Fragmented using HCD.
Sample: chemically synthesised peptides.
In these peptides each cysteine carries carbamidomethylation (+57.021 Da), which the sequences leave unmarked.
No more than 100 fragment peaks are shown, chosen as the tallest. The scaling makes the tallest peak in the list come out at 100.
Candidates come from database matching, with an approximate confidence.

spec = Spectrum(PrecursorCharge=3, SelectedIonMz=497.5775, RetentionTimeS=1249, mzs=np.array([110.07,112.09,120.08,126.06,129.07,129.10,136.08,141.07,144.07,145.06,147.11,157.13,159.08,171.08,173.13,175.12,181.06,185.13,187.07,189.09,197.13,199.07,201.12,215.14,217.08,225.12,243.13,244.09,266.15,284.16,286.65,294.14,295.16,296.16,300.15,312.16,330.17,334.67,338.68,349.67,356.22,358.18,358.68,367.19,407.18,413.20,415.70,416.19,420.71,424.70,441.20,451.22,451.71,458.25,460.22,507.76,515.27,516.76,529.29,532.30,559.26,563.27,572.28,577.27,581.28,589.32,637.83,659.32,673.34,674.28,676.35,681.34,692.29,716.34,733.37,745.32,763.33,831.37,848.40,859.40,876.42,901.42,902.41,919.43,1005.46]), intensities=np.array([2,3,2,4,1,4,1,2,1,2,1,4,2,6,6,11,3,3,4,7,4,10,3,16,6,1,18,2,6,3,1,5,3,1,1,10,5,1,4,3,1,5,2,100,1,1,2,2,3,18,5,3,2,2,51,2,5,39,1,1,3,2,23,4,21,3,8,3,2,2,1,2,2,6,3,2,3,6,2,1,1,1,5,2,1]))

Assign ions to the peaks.
175.12 (y1) | 532.30 (y5) | 589.32 (y6) | 295.16 (y6++) | 676.35 (y7) | 338.68 (y7++) | 733.37 (y8) | 367.19 (y8++) | 848.40 (y9) | 424.70 (y9++) | 919.43 (y10) | 460.22 (y10++) | 516.76 (y11++) | 581.28 (y12++) | 637.83 (y13++) | 681.34 (y14++) | 217.08 (b2) | 330.17 (b3) | 902.41 (b9) | 458.25 (y4-NH3) | 515.27 (y5-NH3) | 286.65 (y6-NH3++) | 659.32 (y7-NH3) | 716.34 (y8-NH3) | 358.18 (y8-H2O++) | 358.68 (y8-NH3++) | 831.37 (y9-NH3) | 415.70 (y9-H2O++) | 416.19 (y9-NH3++) | 901.42 (y10-H2O) | 451.22 (y10-H2O++) | 451.71 (y10-NH3++) | 507.76 (y11-H2O++) | 199.07 (b2-H2O) | 312.16 (b3-H2O) | 441.20 (b4-H2O) | 189.09 (a2) | 145.06 (internal GS) | 157.13 (internal IA-CO) | 159.08 (internal AD-CO) | 173.13 (internal SL-CO) | 185.13 (internal IA) | 187.07 (internal AD) | 201.12 (internal SL) | 215.14 (internal LE-CO) | 225.12 (internal LE-H2O) | 243.13 (internal LE) | 244.09 (internal ADG) | 300.15 (internal IAD) | 112.09 (Imm-R-NH3)

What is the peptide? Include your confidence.
ESLEIADGSGGGSRR (confidence 0.99)

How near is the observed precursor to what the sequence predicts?
The m/z calculates to 497.5780, so the error is -1.0 ppm.

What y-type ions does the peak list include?
y1, y5, y6, y7, y8, y9, y10, y11, y12, y13 and y14.

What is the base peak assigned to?
It is y8++ at m/z 367.19: the last 8 residues (GSGGGSRR), charge 2+.